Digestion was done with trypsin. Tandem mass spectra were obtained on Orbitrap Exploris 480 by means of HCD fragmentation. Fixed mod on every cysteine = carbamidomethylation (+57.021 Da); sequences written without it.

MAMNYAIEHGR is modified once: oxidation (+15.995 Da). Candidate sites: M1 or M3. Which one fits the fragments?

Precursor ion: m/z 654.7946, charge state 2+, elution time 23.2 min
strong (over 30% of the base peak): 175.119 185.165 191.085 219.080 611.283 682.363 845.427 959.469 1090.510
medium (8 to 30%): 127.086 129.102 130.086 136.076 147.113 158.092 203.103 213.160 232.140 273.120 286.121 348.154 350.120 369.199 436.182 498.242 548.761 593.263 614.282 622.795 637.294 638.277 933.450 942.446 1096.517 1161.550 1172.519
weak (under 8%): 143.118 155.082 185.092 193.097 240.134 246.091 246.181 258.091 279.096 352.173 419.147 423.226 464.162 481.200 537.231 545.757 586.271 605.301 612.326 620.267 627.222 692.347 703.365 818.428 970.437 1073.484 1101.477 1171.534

M1 accounts for b2 at 219.080, y9 at 1090.510 and y10 at 1161.550, which M3 cannot do. Localized to M1: M[Oxidation]AMNYAIEHGR.

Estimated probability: 0.99
Peak identities: 175.119 -> y1; 959.469 -> y8; 682.363 -> y6; 191.085 -> a2; 845.427 -> y7; 1090.510 -> y9; 219.080 -> b2; 369.199 -> y3; 136.076 -> Imm-Y; 498.242 -> y4; 350.120 -> b3; 232.140 -> y2; 1161.550 -> y10; 286.121 -> b3-CH4SO; 942.446 -> y8-NH3; 158.092 -> y1-NH3; 622.795 -> parent-CH4SO++; 246.091 -> MN internal; 155.082 -> b2-CH4SO; 1073.484 -> y9-NH3; 464.162 -> b4; 545.757 -> y9++; 627.222 -> b5; 352.173 -> y3-NH3